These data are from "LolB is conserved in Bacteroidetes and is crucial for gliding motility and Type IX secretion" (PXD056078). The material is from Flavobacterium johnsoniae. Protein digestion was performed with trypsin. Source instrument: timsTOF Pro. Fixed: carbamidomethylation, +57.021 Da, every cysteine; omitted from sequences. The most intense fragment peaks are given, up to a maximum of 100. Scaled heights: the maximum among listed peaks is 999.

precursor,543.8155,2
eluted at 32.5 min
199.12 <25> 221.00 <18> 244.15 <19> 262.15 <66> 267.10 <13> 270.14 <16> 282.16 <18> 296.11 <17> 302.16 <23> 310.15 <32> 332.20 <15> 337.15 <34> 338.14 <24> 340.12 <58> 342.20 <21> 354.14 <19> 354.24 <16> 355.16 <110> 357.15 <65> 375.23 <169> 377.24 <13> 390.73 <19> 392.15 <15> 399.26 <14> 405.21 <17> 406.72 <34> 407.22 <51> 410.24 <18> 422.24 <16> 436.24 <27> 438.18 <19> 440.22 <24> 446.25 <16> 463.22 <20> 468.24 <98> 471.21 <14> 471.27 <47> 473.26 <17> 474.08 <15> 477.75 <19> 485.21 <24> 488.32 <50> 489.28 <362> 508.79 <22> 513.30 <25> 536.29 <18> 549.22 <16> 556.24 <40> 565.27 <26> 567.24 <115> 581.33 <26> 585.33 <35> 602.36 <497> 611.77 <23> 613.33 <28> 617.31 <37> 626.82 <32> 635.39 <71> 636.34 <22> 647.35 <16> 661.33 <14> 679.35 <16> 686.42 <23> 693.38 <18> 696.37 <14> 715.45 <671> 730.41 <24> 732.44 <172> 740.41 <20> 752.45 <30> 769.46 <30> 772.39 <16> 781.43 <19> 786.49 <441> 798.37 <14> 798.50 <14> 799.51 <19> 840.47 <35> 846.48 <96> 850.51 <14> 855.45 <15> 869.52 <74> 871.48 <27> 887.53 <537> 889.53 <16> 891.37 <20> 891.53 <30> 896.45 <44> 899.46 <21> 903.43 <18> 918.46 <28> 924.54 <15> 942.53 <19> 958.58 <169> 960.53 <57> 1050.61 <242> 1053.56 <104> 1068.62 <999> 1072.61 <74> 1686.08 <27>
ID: QATALLNSIR
How sure: 99%
Mass error: -2.6 ppm
Bonds covered: 7 of 9
Measured neutral mass: 1085.616 Da
Fragment annotation:
ion	m/z
y3	375.23
y4	489.28
y5	602.36
y6	715.45
y7	786.49
y8	887.53
y9	958.58
y4-H2O	471.27
y5-NH3	585.33
y7-NH3	769.46
y8-H2O	869.52
b4-NH3	355.16
b5-NH3	468.24
b6-NH3	581.33
b8-H2O	781.43
int. TALL	399.26
Apparently also in the isolation window: QNNPFLISR (2+), giving y2 262.15, b3 357.15, y5 635.39, y6 732.44, y7 846.48, y8 960.53